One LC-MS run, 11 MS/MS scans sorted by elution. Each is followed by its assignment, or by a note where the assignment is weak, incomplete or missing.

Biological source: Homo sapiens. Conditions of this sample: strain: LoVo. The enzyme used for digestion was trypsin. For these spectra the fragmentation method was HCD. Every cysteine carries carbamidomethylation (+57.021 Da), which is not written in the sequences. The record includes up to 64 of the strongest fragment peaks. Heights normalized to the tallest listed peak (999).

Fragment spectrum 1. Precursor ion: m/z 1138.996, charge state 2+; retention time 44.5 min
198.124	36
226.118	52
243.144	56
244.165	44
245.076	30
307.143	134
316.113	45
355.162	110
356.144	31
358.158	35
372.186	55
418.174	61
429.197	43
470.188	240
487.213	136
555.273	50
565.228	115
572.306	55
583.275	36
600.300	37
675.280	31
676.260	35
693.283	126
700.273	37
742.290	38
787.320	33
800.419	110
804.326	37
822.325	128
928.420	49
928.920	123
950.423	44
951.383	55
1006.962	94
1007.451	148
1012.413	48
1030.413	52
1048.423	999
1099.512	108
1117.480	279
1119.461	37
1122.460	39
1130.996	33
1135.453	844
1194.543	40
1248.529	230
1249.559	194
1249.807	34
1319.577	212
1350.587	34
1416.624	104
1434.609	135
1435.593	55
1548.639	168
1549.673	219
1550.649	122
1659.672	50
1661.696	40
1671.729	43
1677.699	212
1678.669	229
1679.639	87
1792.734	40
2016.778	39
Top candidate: [+43.0058]-KAEDIENDALSPEEQEECK (confident)
Elemental formula: C91H145N25O41S | Monoisotopic mass: 2275.9751 Da | Cleavages seen: 15 of 18
Matched peaks:
y8: 1048.423
y9: 1135.453
b4-NH3: 470.188
y10: 1248.529
y11: 1319.577
y14: 1677.699
y13: 1548.639
b4: 487.213
y12: 1434.609
y2: 307.143
y6: 822.325
y5: 693.283
y4: 565.228
b3-NH3: 355.162
y3-H2O: 418.174
b2: 243.144
y7: 951.383
b3: 372.186
a5: 572.306
b2-NH3: 226.118
y8-H2O: 1030.413
y14-H2O: 1659.672
b9-NH3: 1012.413
internal-AED: 316.113
internal-AEDI: 429.197
internal-PEEQEE: 742.290
b5: 600.300
y6-H2O: 804.326
b5-NH3: 583.275
internal-EDI: 358.158
y5-NH3: 676.260
internal-PEE: 356.144
y5-H2O: 675.280
internal-ED: 245.076

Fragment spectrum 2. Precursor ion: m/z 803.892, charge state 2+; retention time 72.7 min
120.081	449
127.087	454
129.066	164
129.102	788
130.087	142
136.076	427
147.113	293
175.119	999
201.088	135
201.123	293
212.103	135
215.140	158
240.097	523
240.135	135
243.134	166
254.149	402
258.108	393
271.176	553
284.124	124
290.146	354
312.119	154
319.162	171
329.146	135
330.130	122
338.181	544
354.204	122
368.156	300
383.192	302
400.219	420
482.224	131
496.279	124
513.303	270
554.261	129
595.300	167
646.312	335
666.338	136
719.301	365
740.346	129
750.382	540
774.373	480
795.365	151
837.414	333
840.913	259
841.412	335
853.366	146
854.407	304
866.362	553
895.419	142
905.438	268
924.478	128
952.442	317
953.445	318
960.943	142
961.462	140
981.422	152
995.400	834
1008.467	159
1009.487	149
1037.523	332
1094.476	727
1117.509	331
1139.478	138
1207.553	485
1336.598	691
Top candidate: [+43.0058]-VKELVEFAQDDDR (confident)
Elemental formula: C68H107N19O26 | Monoisotopic mass: 1605.7635 Da | Cleavages seen: 8 of 12
Matched peaks:
y1: 175.119
y8: 995.400
y9: 1094.476
y11: 1336.598
b2: 271.176
y7: 866.362
y10: 1207.553
F immonium: 120.081
b3: 400.219
b2-NH3: 254.149
y6: 719.301
y2: 290.146
b3-NH3: 383.192
b4: 513.303
b4-NH3: 496.279

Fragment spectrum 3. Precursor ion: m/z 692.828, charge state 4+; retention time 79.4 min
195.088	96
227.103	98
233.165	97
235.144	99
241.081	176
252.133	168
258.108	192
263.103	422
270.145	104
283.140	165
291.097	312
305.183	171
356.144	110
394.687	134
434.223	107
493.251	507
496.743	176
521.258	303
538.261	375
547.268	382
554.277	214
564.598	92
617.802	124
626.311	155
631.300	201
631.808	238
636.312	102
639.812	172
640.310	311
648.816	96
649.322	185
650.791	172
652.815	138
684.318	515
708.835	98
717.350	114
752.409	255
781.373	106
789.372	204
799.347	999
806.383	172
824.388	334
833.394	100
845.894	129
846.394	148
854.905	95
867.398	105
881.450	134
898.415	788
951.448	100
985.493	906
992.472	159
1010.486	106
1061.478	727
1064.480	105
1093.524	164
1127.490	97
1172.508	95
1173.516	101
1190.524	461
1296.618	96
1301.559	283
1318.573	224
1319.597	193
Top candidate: HGKPTDSTPATWK[+43.0058]QEYVDYSESAK (confident)
Elemental formula: C121H178N32O43 | Monoisotopic mass: 2767.2726 Da | Cleavages seen: 15 of 23
Matched peaks:
y7: 799.347
y8: 898.415
y9: 1061.478
y6: 684.318
y10: 1190.524
b11 2+: 547.268
b11-H2O 2+: 538.261
b8: 824.388
b12 2+: 640.310
y5: 521.258
y11-NH3: 1301.559
y11: 1318.573
b12-H2O 2+: 631.300
internal-QE: 258.108
b10 2+: 496.743
b8-H2O: 806.383
y11-H2O 2+: 650.791
y3: 305.183
internal-TPA-H2O: 252.133
b11: 1093.524
b10: 992.472
b15-NH3 2+ 13C: 846.394
b15-NH3 2+: 845.894
b13-NH3 2+: 717.350
y4: 434.223
b14-NH3 2+: 781.373
internal-TPA: 270.145
b6: 636.312
y10-H2O 13C: 1173.516
b2: 195.088
y10-H2O: 1172.508

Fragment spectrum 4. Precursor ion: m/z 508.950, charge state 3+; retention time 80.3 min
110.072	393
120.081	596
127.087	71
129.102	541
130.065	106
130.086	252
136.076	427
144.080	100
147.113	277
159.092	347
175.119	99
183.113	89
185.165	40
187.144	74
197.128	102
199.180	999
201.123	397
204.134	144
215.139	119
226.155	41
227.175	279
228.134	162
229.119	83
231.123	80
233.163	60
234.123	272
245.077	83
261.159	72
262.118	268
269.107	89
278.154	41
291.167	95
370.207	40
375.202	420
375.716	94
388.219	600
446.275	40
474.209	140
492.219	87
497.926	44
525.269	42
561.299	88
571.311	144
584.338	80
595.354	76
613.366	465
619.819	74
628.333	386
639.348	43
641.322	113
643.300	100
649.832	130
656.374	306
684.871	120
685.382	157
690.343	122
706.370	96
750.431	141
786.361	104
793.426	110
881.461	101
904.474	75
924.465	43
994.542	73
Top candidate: [+43.0058]-ILNFLMHPKPSGK (confident)
Elemental formula: C70H113N19O17S | Monoisotopic mass: 1523.8283 Da | Cleavages seen: 11 of 12
Matched peaks:
y4: 388.219
F immonium: 120.081
a1: 129.102
y6: 613.366
internal-LNF: 375.202
H immonium: 110.072
y11 2+: 628.333
y1: 147.113
internal-NF-CO: 234.123
internal-NF: 262.118
y1-NH3: 130.086
internal-LN: 228.134
y10 2+: 571.311
y2: 204.134
y7: 750.431
y12 2+: 684.871
y8: 881.461
y3: 291.167
y7 2+: 375.716
internal-MH: 269.107
y6-H2O: 595.354
y11-NH3 2+: 619.819
y9: 994.542
internal-FL: 261.159
internal-FL-CO: 233.163
internal-PK: 226.155
y4-H2O: 370.207

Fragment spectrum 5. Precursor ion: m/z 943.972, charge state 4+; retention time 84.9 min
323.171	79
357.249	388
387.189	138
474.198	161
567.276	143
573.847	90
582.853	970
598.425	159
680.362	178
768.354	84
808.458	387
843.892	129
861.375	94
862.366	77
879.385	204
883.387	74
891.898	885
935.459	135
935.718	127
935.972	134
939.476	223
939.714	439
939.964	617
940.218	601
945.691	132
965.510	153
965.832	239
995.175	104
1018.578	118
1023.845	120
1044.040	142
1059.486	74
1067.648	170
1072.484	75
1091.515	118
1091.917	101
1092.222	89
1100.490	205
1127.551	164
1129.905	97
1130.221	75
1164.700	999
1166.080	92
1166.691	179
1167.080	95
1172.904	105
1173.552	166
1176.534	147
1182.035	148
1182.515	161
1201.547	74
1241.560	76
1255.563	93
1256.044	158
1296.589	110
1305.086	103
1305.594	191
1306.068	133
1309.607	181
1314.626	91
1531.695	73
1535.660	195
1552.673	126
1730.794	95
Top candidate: EKENGFSSPPQIKDEPEDDGYFVPPKEDIKPLK (probable)
Elemental formula: C170H258N40O57 | Monoisotopic mass: 3771.8520 Da | Cleavages seen: 13 of 32
Matched peaks:
y10: 1164.700
y10 2+: 582.853
parent-NH3 4+ 13C: 939.964
parent-NH3 4+ 13C2: 940.218
parent-NH3 4+: 939.714
y3: 357.249
parent-H2O 4+: 939.476
b20 2+: 1100.490
b8: 879.385
b23 2+ 13C: 1305.594
internal-PPKEDI: 680.362
y9: 1067.648
a11: 1173.552
y5: 598.425
y25 3+: 965.510
b21 2+: 1182.035
internal-PPKED: 567.276
y18 2+: 1044.040
b3: 387.189
b15 2+: 843.892
b23-NH3 2+: 1296.589
b23 2+: 1305.086
b8-H2O: 861.375
b22 2+: 1255.563
y20 2+: 1166.080
b12: 1314.626
y10-H2O 2+: 573.847
internal-PPQ: 323.171
b8-NH3: 862.366
b11: 1201.547

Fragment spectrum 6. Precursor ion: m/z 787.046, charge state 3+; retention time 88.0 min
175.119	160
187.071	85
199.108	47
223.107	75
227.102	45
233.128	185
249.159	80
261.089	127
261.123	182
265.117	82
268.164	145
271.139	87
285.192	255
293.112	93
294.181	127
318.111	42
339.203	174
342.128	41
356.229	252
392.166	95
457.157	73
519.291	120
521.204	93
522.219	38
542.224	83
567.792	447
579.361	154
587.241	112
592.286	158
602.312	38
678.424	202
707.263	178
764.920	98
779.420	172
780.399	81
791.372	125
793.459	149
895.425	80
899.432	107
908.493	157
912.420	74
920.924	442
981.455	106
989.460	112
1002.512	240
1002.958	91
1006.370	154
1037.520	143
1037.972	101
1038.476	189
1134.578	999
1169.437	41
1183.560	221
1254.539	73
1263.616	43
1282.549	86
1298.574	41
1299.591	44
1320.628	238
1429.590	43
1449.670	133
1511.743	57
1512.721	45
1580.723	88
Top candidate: [+43.0058]-IKAYPYMEGEPEDDVYLKR (confident)
Elemental formula: C106H159N25O34S | Monoisotopic mass: 2358.1202 Da | Cleavages seen: 14 of 18
Matched peaks:
y9: 1134.578
y9 2+: 567.792
y15 2+: 920.924
b2: 285.192
b3: 356.229
y11: 1320.628
y5: 678.424
y17 2+ 13C: 1038.476
internal-YP-CO: 233.128
internal-YP: 261.123
b3-NH3: 339.203
y1: 175.119
y7: 908.493
y4: 579.361
y6: 793.459
b2-NH3: 268.164
y8: 1037.520
y12: 1449.670
internal-ME: 261.089
b4: 519.291
y17 2+: 1037.972
internal-PYM: 392.166
internal-PYME: 521.204
y13: 1580.723
internal-EG: 187.071
y15-NH3 2+: 912.420
internal-PEDD: 457.157
internal-EP-CO: 199.108
internal-EP: 227.102
y10: 1263.616
internal-MEG: 318.111
internal-PED: 342.128

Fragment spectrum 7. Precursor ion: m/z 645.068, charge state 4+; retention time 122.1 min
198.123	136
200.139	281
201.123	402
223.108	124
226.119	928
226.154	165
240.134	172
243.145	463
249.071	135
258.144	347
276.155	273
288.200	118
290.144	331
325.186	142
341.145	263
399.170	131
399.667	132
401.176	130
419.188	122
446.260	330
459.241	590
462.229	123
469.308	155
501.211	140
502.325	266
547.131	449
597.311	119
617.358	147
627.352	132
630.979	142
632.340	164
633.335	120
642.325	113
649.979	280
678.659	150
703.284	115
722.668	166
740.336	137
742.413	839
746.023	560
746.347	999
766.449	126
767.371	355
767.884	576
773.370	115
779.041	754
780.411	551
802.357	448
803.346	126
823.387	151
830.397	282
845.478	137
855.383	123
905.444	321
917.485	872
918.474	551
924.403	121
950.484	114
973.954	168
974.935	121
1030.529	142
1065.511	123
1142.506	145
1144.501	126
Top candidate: [+43.0058]-AKVAMSHFEPNEYIHYDLLEK (confident)
Elemental formula: C117H173N29O35S | Monoisotopic mass: 2576.2370 Da | Cleavages seen: 12 of 20
Matched peaks:
b2-NH3: 226.119
y7: 917.485
y19 3+: 779.041
y7 2+: 459.241
y18 3+: 746.023
y6: 780.411
b2: 243.145
y12 2+: 767.371
y2-H2O: 258.144
y14 2+: 905.444
y2: 276.155
y4: 502.325
internal-EPN: 341.145
y15 2+: 973.954
y13-NH3 2+: 823.387
y16 3+: 678.659
y5: 617.358
b3-NH3: 325.186
internal-SHFE: 501.211
b4-H2O 2+: 198.123
y9 2+: 597.311

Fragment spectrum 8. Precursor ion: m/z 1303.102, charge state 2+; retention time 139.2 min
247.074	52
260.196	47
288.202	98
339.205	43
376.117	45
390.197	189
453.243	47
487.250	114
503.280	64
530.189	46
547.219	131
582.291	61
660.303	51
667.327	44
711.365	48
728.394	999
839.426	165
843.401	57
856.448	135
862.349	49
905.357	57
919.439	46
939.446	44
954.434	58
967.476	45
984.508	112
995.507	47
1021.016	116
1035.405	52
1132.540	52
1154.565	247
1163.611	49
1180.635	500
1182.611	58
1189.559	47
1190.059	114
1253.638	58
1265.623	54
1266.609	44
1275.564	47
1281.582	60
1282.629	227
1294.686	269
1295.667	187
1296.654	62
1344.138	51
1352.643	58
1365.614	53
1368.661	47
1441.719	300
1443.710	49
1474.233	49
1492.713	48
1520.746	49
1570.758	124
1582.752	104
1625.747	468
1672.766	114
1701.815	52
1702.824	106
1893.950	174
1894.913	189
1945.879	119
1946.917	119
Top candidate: DMEK[+43.0058]LDEMEFNPVQQPQLNEK (likely) / [+43.0058]-DMEKLDEMEFNPVQQPQLNEK (unlikely)
Matched peaks, taking the likeliest candidate:
y6: 728.394
y10: 1180.635
y12: 1441.719
y11: 1294.686
y3: 390.197
y7-NH3: 839.426
y7: 856.448
b4: 547.219
y13: 1570.758
y16: 1945.879
y8: 984.508
y14 13C: 1702.824
y4: 503.280
y14: 1701.815
b2: 247.074
b8: 1035.405
b5: 660.303
y10-NH3: 1163.611
y6-NH3: 711.365
internal-PVQQ: 453.243
b4-NH3: 530.189
b3: 376.117
y8-NH3: 967.476

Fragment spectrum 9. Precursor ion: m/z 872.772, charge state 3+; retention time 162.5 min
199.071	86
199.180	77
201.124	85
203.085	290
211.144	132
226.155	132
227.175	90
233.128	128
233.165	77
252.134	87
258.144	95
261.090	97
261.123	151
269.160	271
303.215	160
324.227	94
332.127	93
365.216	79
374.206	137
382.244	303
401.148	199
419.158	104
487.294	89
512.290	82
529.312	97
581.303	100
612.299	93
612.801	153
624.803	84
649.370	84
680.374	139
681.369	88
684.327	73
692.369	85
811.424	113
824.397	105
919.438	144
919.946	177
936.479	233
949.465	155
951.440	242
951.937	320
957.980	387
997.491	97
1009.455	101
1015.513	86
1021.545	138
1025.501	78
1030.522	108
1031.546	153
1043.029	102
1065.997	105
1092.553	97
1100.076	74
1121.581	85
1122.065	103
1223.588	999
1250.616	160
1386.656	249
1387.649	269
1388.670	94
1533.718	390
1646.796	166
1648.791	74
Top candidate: AMESIGLPK[+43.0058]IFYPETTDVYDRK (probable) / [+43.0058]-AMESIGLPKIFYPETTDVYDRK (unlikely)
Elemental formula: C118H182N28O37S | Monoisotopic mass: 2615.2941 Da | Cleavages seen: 13 of 21
Matched peaks, taking the likeliest candidate:
y10: 1223.588
y12: 1533.718
y15 2+: 957.980
internal-LPK[+43.0058]: 382.244
b2: 203.085
y11 13C: 1387.649
y11: 1386.656
b4-H2O: 401.148
y13: 1646.796
y2: 303.215
y15-NH3 2+: 949.465
y5: 680.374
b4: 419.158
y17 2+: 1043.029
y4: 581.303
y8: 997.491
internal-PK[+43.0058]IF: 529.312
internal-SIG: 258.144
y10 2+: 612.299
b3: 332.127
b7-H2O: 684.327

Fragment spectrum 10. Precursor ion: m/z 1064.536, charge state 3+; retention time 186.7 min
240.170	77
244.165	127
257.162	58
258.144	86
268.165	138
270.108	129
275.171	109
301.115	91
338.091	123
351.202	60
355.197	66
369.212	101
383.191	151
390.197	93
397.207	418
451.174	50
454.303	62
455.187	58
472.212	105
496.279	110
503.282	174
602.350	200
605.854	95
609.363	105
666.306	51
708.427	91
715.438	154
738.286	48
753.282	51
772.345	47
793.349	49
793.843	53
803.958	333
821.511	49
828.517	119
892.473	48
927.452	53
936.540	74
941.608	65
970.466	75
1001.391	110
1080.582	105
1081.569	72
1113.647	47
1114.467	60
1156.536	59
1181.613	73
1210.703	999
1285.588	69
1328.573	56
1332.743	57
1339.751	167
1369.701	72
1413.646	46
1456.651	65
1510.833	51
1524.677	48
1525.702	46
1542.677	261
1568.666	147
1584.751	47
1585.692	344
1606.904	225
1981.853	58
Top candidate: [+43.0058]-DGQKITFHGEGDQEPGLEPGDIIIVLDQK (probable) / DGQK[+43.0058]ITFHGEGDQEPGLEPGDIIIVLDQK (unlikely)
Elemental formula: C139H219N37O49 | Monoisotopic mass: 3190.5782 Da | Cleavages seen: 16 of 28
Matched peaks, taking the likeliest candidate:
y11: 1210.703
internal-EPGL: 397.207
b14: 1585.692
y15 2+: 803.958
y15: 1606.904
y5: 602.350
y4: 503.282
y12: 1339.751
y6: 715.438
internal-PGDI: 383.191
b14-NH3: 1568.666
internal-PGL: 268.165
internal-PGD: 270.108
y7: 828.517
internal-PGDII: 496.279
y2: 275.171
internal-PGDIII: 609.363
b4: 472.212
y11 2+: 605.854
y3: 390.197
internal-GDQ: 301.115
y2-NH3: 258.144
b8: 970.466
y8: 941.608
b13: 1456.651
b10: 1156.536
b4-NH3: 455.187
y2-H2O: 257.162
b18: 1981.853
b12: 1328.573
b14 2+: 793.349
y10: 1113.647

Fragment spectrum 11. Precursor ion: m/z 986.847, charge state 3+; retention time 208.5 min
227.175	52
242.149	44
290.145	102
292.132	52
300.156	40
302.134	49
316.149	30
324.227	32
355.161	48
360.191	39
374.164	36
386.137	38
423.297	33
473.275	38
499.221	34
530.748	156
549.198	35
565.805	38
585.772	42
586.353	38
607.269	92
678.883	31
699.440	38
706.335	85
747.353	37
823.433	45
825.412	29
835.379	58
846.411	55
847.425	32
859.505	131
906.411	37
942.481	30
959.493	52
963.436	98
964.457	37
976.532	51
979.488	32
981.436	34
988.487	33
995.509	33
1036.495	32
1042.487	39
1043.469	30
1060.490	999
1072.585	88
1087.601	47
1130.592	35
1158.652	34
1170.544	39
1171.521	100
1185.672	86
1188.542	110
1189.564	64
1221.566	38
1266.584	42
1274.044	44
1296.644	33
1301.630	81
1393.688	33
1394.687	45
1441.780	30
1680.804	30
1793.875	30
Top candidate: LLPVYLNCVLK[+43.0058]SDVLQPGAEVTTDDR (confident)
Elemental formula: C129H212N34O43S | Monoisotopic mass: 2957.5168 Da | Cleavages seen: 17 of 25
Matched peaks:
y10: 1060.490
y10 2+: 530.748
y11: 1188.542
y2: 290.145
y11-NH3: 1171.521
y9: 963.436
y5: 607.269
b9: 1072.585
b10: 1185.672
y6: 706.335
y12: 1301.630
y7: 835.379
b2: 227.175
internal-SDV: 302.134
internal-PGAE: 355.161
internal-LQ: 242.149
y11-H2O 2+: 585.772
internal-AEV: 300.156
internal-PVY: 360.191
y10-H2O: 1042.487
y11-H2O: 1170.544
internal-LPVY: 473.275
b5: 586.353
b6: 699.440
y8: 906.411
internal-PVYLNC: 747.353
internal-K[+43.0058]SD: 374.164
b4: 423.297
b3: 324.227
b11 2+: 678.883
y10-NH3: 1043.469